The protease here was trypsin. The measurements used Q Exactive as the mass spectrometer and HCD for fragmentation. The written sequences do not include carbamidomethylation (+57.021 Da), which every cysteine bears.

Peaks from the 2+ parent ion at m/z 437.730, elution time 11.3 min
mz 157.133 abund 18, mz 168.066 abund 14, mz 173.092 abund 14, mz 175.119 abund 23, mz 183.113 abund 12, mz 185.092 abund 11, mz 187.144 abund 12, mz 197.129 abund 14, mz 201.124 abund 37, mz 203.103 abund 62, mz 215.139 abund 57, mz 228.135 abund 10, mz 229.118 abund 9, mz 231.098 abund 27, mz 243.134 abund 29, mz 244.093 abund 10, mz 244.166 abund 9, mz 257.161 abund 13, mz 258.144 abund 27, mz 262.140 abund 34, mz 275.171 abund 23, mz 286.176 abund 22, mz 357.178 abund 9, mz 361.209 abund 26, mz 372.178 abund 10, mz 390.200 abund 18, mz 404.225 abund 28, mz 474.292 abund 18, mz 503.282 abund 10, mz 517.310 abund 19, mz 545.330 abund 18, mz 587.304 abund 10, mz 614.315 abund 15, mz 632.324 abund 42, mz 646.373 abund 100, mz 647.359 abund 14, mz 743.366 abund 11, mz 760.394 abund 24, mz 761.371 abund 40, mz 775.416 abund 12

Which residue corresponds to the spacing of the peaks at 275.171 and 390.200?
The interval measures 115.029 and matches aspartate (D), residue mass 115.027.

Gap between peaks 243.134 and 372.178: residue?
Here the gap is 129.044, a match for glutamate (E) with its residue mass of 129.043.

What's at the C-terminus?
K, that is, lysine.

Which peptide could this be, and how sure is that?
1. LEEIDQK (prob. 98%)

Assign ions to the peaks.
{"a(2)": 215.139, "b(2)": 243.134, "y(2)-H2O": 257.161, "y(2)-NH3": 258.144, "y(2)": 275.171, "int(IDQ)": 357.178, "b(3)": 372.178, "y(3)": 390.200, "y(4)": 503.282, "y(5)-H2O": 614.315, "y(5)": 632.324, "y(6)-H2O": 743.366, "y(6)": 761.371}

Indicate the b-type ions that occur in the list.
b2 and b3.

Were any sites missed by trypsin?
None present.

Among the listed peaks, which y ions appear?
y2, y3, y4, y5 and y6.

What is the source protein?
E1 ubiquitin-activating enzyme (LOC104249942, A0A1U7Z1K3, Nicotiana sylvestris), residues 401 to 407; the same sequence is also encoded elsewhere (other genes: 3).